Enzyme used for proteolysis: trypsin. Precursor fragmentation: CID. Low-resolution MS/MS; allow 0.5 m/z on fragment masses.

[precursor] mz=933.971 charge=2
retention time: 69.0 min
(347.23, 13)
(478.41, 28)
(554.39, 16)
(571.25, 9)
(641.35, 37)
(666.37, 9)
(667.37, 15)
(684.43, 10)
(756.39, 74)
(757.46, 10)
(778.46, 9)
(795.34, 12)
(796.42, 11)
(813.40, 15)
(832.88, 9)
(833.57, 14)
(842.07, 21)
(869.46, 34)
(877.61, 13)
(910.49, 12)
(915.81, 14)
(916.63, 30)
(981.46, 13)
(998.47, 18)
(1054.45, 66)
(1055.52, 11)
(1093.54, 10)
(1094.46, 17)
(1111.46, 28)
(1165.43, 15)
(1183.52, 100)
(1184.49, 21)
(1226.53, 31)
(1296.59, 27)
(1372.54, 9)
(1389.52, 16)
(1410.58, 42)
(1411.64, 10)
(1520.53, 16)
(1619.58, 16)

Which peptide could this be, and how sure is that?
IAGSQNLENAIDYMVTK (almost certain)

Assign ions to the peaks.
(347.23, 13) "y3"
(478.41, 28) "y4"
(554.39, 16) "b6-NH3"
(571.25, 9) "b6"
(641.35, 37) "y5"
(666.37, 9) "b7-H2O"
(667.37, 15) "b7-NH3"
(684.43, 10) "b7"
(756.39, 74) "y6"
(757.46, 10) "y6 M+1"
(778.46, 9) "?"
(795.34, 12) "b8-H2O"
(796.42, 11) "?"
(813.40, 15) "b8"
(832.88, 9) "y15-H2O^2+"
(833.57, 14) "?"
(842.07, 21) "y15^2+"
(869.46, 34) "y7"
(877.61, 13) "y16^2+"
(910.49, 12) "b9-NH3"
(915.81, 14) "?"
(916.63, 30) "?"
(981.46, 13) "b10-NH3"
(998.47, 18) "b10"
(1054.45, 66) "y9"
(1055.52, 11) "y9 M+1"
(1093.54, 10) "b11-H2O"
(1094.46, 17) "b11-NH3"
(1111.46, 28) "b11"
(1165.43, 15) "y10-H2O"
(1183.52, 100) "y10"
(1184.49, 21) "y10 M+1"
(1226.53, 31) "b12"
(1296.59, 27) "y11"
(1372.54, 9) "b13-NH3"
(1389.52, 16) "b13"
(1410.58, 42) "y12"
(1411.64, 10) "y12 M+1"
(1520.53, 16) "b14"
(1619.58, 16) "b15"